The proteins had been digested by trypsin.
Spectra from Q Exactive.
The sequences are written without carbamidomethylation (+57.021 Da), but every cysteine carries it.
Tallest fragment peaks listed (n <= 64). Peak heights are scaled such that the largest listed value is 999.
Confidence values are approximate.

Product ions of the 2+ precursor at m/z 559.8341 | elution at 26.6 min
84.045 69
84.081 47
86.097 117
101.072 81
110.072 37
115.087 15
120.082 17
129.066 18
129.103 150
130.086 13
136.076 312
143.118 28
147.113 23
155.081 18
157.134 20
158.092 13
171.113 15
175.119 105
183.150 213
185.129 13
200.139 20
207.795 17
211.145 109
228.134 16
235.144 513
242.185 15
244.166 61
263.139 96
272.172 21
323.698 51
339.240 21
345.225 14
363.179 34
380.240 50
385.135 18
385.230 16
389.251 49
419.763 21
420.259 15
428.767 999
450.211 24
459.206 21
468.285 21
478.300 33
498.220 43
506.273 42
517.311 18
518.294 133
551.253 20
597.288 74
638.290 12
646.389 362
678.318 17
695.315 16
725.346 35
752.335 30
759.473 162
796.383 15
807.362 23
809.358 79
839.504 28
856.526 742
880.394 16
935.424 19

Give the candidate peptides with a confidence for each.
#1 YVPLKETIR | 99%

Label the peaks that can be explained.
imm. E-H2O: 84.045
imm. K-NH3: 84.081
imm. L/I: 86.097
imm. Y: 136.076
y_1-NH3: 158.092
y_1: 175.119
internal-PL-CO: 183.150
internal-PL: 211.145
a_2: 235.144
internal-LK: 242.185
b_2: 263.139
y_5²⁺: 323.698
internal-PLK: 339.240
y_6²⁺: 380.240
y_3: 389.251
y_7-H2O²⁺: 419.763
y_7²⁺: 428.767
internal-PLKE: 468.285
y_8²⁺: 478.300
y_4: 518.294
y_5: 646.389
y_6: 759.473
y_7-NH3: 839.504
y_7: 856.526

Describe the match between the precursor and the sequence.
Calc. m/z 559.8320, error +3.7 ppm.

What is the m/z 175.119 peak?
m/z 175.119 is due to y_1, that is, the last residue (R), charge 1+.

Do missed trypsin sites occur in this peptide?
1, namely after K5.

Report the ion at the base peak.
The peak at m/z 428.767 is assigned to y_7²⁺, which represents the last 7 residues (PLKETIR), charge 2+.